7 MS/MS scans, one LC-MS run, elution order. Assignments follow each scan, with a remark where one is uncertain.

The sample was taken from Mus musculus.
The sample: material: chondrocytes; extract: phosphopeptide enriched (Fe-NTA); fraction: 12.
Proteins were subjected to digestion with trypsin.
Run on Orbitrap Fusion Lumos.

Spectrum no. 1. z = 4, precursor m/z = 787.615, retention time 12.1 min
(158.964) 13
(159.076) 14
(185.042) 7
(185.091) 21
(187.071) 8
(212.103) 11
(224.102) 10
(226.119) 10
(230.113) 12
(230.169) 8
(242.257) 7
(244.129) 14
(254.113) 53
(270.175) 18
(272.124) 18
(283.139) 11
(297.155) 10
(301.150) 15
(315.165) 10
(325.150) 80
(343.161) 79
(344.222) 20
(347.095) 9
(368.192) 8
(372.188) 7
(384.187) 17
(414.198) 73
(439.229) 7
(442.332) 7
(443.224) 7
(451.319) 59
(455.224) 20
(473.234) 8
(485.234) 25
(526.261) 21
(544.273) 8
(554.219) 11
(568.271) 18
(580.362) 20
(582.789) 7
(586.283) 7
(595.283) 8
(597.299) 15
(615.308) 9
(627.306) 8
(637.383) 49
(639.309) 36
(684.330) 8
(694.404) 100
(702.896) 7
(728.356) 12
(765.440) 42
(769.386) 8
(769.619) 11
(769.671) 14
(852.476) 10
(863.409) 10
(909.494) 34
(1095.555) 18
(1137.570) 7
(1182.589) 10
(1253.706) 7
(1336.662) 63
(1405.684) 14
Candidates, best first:
1. [Acetyl]-AASAAATAAAS[Phospho]AATAASAASGSPGSGEGSAGGEK[TMTpro] 55%
2. [Acetyl]-AASAAATAAASAATAASAASGS[Phospho]PGSGEGSAGGEK[TMTpro] 20%
3. [Acetyl]-AASAAATAAASAAT[Phospho]AASAASGSPGSGEGSAGGEK[TMTpro] 10%
4. [Acetyl]-AASAAATAAASAATAAS[Phospho]AASGSPGSGEGSAGGEK[TMTpro] 5%
The peaks do not settle the modification site.
Interpreted peaks under the best match: y1+ 451.319 | y2+ 580.362 | y3+ 637.383 | y4+ 694.404 | y5+ 765.440 | y6+ 852.476 | y7+ 909.494 | y9+ 1095.555 | y10+ 1182.589 | y12+ 1336.662 | b2+ 185.091 | b3+ 272.124 | b4+ 343.161 | b5+ 414.198 | b6+ 485.234 | b7+ 586.283 | b9+ 728.356 | y10-H2O++ 582.789 | y13-H2O+ 1405.684 | b3-H2O+ 254.113 | b4-H2O+ 325.150 | b7-H2O+ 568.271 | b8-H2O+ 639.309 | a3+ 244.129 | a4+ 315.165 | internal-AS 159.076 | internal-GE 187.071 | internal-ASA-H2O 212.103 | internal-ASA 230.113 | internal-ASAA 301.150

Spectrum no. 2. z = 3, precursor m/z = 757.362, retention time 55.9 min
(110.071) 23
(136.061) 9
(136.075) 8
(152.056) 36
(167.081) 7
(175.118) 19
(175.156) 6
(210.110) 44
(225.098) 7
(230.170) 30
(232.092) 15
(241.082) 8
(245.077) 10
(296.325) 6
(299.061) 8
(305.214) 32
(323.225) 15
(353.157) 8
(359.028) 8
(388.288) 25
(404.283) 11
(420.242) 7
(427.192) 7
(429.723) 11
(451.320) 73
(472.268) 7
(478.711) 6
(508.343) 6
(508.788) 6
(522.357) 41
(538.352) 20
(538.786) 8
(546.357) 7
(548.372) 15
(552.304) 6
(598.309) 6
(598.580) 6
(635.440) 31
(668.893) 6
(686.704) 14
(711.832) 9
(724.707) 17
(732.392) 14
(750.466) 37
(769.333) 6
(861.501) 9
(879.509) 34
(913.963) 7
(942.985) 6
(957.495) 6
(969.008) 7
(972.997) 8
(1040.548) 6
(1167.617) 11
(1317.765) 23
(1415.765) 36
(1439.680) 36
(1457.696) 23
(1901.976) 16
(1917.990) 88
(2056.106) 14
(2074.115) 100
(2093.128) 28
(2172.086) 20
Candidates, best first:
1. [TMTpro]-RSS[Phospho]DGS[Phospho]LSHEDLAK[TMTpro] 50%
2. [TMTpro]-RS[Phospho]SDGS[Phospho]LSHEDLAK[TMTpro] 45%
The peaks do not settle the modification site.
Interpreted peaks under the best match: y1+ 451.320 | y2+ 522.357 | y3+ 635.440 | y4+ 750.466 | y5+ 879.509 | y6++ 508.788 | y7++ 552.304 | y5-H2O+ 861.501 | b4-H3PO4+ 732.392 | b6-H3PO4++ 478.711 | b11-H3PO4++ 769.333 | precursor-H3PO4+++ 724.707 | imm H 110.071 | intact tag 305.214

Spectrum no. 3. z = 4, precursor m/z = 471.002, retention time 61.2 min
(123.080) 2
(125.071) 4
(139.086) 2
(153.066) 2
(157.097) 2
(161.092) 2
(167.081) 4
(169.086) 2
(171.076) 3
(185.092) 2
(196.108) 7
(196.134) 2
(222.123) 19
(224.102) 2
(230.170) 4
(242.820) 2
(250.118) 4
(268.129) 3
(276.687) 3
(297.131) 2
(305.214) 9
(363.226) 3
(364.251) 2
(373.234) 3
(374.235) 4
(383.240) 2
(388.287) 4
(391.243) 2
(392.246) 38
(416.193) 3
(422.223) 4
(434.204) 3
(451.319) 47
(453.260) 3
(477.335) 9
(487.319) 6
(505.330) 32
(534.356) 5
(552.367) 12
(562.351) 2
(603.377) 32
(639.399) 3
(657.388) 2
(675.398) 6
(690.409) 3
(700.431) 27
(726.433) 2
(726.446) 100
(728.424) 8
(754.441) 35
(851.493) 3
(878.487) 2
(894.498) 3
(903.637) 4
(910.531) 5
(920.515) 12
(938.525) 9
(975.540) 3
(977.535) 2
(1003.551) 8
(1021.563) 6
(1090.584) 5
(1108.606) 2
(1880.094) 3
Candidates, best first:
1. [TMTpro]-SITS[Phospho]PPSTSSTK[TMTpro] 85%
2. [TMTpro]-SIT[Phospho]SPPSTSSTK[TMTpro] 10%
The peaks do not settle the modification site.
Interpreted peaks under the best match: y1+ 451.319 | y2+ 552.367 | y2++ 276.687 | y3+ 639.399 | y4+ 726.433 | y8+ 1108.606 | b1+ 392.246 | b2+ 505.330 | y2-H2O+ 534.356 | b2-H2O+ 487.319 | b4-H3PO4+ 675.398 | a1+ 364.251 | a2+ 477.335 | intact tag 305.214

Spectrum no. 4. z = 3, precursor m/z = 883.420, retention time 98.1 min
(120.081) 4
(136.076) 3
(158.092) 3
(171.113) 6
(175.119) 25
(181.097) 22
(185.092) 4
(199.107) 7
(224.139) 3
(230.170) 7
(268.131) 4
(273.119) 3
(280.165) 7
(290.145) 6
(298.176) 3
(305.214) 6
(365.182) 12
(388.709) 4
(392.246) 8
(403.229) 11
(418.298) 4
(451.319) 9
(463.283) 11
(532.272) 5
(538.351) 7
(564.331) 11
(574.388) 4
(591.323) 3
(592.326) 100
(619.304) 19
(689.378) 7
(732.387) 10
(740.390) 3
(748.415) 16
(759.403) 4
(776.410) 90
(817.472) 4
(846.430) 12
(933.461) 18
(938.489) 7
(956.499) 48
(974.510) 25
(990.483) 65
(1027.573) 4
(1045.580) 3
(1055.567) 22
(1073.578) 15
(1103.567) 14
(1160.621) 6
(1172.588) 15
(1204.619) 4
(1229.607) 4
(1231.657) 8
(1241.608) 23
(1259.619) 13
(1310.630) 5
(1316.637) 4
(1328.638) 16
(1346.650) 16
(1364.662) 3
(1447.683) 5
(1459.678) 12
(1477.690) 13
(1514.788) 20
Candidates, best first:
1. [TMTpro]-SAEPSPTVMSSS[Phospho]LGSNLSELDR 90%
2. [TMTpro]-SAEPSPTVMSS[Phospho]SLGSNLSELDR 10%
The peaks do not settle the modification site.
Interpreted peaks under the best match: y1+ 175.119 | y2+ 290.145 | y3+ 403.229 | y4+ 532.272 | y5+ 619.304 | y6+ 732.387 | y7+ 846.430 | y8+ 933.461 | y9+ 990.483 | y10+ 1103.567 | b1+ 392.246 | b2+ 463.283 | b3+ 592.326 | b4+ 689.378 | b5+ 776.410 | b7+ 974.510 | b8+ 1073.578 | b9+ 1204.619 | y1-NH3+ 158.092 | y2-NH3+ 273.119 | y11-H3PO4+ 1172.588 | y12-H3PO4+ 1259.619 | y13-H3PO4+ 1346.650 | y14-H3PO4+ 1477.690 | b7-H2O+ 956.499 | b8-H2O+ 1055.567 | a3+ 564.331 | a5+ 748.415 | a8+ 1045.580 | internal-LG 171.113 | internal-PT-H2O 181.097 | internal-PS 185.092 | internal-PT 199.107 | internal-PTV-H2O 280.165 | internal-PTV 298.176 | intact tag 305.214
Apparently also in the isolation window: [TMTpro]-GIVDQSQQAYQEAFEISK[TMTpro] (3+), giving y1+ 451.319 | y2+ 538.351 | b3+ 574.388 | b5+ 817.472 | b8+ 1160.621 | b9+ 1231.657

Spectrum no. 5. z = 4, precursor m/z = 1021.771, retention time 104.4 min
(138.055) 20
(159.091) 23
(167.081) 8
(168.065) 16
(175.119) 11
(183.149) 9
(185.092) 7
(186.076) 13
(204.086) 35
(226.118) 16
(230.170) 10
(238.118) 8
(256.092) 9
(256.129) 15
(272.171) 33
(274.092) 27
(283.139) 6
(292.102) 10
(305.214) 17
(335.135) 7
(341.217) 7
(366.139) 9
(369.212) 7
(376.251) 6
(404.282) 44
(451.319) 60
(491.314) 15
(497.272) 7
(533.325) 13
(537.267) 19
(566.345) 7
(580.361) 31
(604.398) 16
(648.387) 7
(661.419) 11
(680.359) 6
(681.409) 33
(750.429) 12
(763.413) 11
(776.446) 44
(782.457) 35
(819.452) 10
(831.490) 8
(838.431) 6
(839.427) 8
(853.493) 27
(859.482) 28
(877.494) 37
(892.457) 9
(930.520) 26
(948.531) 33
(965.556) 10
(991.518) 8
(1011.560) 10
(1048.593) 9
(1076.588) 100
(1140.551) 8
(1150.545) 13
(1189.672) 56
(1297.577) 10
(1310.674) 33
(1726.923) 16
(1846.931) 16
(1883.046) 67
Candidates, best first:
1. [TMTpro]-VSLGDTAQIPSALQGPQATPLAAS[Phospho]DPSDSAATTEK[TMTpro] 45%
2. [TMTpro]-VSLGDTAQIPSALQGPQAT[Phospho]PLAASDPSDSAATTEK[TMTpro] 30%
3. [TMTpro]-VSLGDTAQIPS[Phospho]ALQGPQATPLAASDPSDSAATTEK[TMTpro] 20%
The peaks do not settle the modification site.
Interpreted peaks under the best match: y1+ 451.319 | y2+ 580.361 | y3+ 681.409 | y4+ 782.457 | y5+ 853.493 | y7+ 1011.560 | y10+ 1310.674 | b1+ 404.282 | b2+ 491.314 | b3+ 604.398 | b4+ 661.419 | b5+ 776.446 | b6+ 877.494 | b7+ 948.531 | b8+ 1076.588 | b9+ 1189.672 | y16-H3PO4+ 1846.931 | b6-H2O+ 859.482 | b7-H2O+ 930.520 | a8+ 1048.593 | internal-PS-H2O 167.081 | internal-PS 185.092 | internal-PQ 226.118 | internal-PSA-H2O 238.118 | internal-PSA 256.129 | internal-QGP 283.139 | internal-IPSA 369.212 | internal-PSALQ 497.272 | intact tag 305.214

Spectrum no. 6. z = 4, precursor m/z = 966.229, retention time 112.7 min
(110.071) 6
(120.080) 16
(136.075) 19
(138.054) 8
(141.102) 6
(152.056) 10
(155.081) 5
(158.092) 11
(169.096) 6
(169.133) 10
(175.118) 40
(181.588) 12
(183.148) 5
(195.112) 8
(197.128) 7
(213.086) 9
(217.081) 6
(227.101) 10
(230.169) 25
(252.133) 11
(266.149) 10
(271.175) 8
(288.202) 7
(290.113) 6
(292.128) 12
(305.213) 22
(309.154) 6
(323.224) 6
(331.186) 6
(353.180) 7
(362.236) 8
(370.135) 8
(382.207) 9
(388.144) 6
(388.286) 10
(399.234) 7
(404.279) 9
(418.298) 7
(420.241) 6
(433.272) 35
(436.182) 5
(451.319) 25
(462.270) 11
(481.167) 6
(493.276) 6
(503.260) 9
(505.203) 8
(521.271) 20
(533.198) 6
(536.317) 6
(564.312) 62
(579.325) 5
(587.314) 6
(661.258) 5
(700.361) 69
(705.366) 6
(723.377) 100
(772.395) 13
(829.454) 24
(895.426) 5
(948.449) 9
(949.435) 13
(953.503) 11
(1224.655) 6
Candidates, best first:
1. [TMTpro]-GAMPPAPVPPGTPAPPGPATMMPDGTLGLT[Phospho]PPTTER 85%
2. something unlisted 15%
Interpreted peaks: y1+ 175.118 | y6+ 700.361 | b1+ 362.236 | b2+ 433.272 | b3+ 564.312 | b6+ 829.454 | y1-NH3+ 158.092 | y9-H3PO4+ 953.503 | y12-H3PO4+ 1224.655 | a3+ 536.317 | internal-PPG 252.133 | internal-PPA 266.149 | internal-PPGT 353.180 | internal-PPAPV 462.270 | internal-PPGTPA 521.271 | intact tag 305.213

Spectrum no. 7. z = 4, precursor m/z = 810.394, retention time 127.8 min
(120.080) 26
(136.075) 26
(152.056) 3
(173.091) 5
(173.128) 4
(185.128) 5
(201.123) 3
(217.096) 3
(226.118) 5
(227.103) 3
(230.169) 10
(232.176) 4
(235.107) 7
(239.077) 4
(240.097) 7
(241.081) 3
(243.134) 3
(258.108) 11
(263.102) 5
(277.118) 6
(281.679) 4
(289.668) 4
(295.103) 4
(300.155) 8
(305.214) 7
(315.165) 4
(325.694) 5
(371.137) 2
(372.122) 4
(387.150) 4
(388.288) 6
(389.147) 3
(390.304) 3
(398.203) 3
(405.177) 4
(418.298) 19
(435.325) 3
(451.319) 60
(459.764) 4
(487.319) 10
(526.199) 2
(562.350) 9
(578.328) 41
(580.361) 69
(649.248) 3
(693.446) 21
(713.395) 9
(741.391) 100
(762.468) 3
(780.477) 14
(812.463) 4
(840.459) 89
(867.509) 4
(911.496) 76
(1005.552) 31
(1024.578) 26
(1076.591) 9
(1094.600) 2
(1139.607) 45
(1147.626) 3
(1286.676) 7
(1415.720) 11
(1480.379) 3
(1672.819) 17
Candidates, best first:
1. [TMTpro]-LC[Carbamidomethyl]YVALDFEQEMATAAS[Phospho]SSSLEK[TMTpro] 50%
2. [TMTpro]-LC[Carbamidomethyl]YVALDFEQEMATAASS[Phospho]SSLEK[TMTpro] 40%
3. [TMTpro]-LC[Carbamidomethyl]YVALDFEQEMAT[Phospho]AASSSSLEK[TMTpro] 5%
The peaks do not settle the modification site.
Interpreted peaks under the best match: y1+ 451.319 | y2+ 580.361 | y3+ 693.446 | y4+ 780.477 | y5+ 867.509 | b1+ 418.298 | b2+ 578.328 | b3+ 741.391 | b4+ 840.459 | b5+ 911.496 | b6+ 1024.578 | b7+ 1139.607 | b8+ 1286.676 | b9+ 1415.720 | b11+ 1672.819 | y2-H2O+ 562.350 | y2-H2O++ 281.679 | y4-H2O+ 762.468 | y8-H3PO4+ 1094.600 | a1+ 390.304 | a3+ 713.395 | a4+ 812.463 | internal-AT 173.091 | internal-SL-CO 173.128 | internal-AL 185.128 | internal-SL 201.123 | internal-DF-CO 235.107 | internal-EQ-H2O 240.097 | internal-LE 243.134 | internal-EQ 258.108 | internal-DF 263.102 | internal-FE 277.118 | internal-ALD 300.155 | internal-ATAA 315.165 | internal-QEM-H2O 371.137 | internal-EQE 387.150 | internal-QEM 389.147 | internal-FEQ 405.177 | imm F 120.080 | imm Y 136.075 | intact tag 305.214